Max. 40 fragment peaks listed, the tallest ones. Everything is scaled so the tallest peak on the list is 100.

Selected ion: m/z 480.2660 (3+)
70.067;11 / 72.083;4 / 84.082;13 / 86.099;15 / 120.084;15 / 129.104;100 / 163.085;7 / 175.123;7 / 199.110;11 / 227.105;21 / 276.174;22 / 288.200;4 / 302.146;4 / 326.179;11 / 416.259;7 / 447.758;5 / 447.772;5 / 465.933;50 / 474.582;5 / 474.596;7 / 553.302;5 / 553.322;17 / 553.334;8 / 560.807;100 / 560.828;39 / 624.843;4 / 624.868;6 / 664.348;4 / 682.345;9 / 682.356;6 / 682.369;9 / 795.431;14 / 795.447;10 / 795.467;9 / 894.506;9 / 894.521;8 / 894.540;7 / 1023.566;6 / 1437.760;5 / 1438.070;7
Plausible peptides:
#1 EDRLLPAVEQLR - 0.90
Modified residues: none
Formula: C62H107N19O20
Calculated mass: 1437.7940 Da
Matched intensity: 14%
Backbone bonds with an ion: 4 of 11
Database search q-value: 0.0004
Neutral mass: 1437.776 Da
Stretches of unproven order: E1-A7, L11-R12
Explained peaks:
  86.099 Imm-L/I
  795.431 b7
  70.067 Imm-P
  894.506 b8
  416.259 y3
  474.596 precursor-NH3+++
  1023.566 b9
  447.758 b8++
  72.083 Imm-V
  288.200 y2

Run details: The specimen is from Streptomyces globisporus. Mycelium sonicated in ammonium bicarbonate, TCA/acetone precipitation, DTT reduction, iodoacetamide alkylation, trypsin/LysC digestion; microflow C18 LC (90 min gradient) on a TripleTOF 5600, positive ESI, data-dependent acquisition. Protease used: trypsin. MS used: TripleTOF 5600.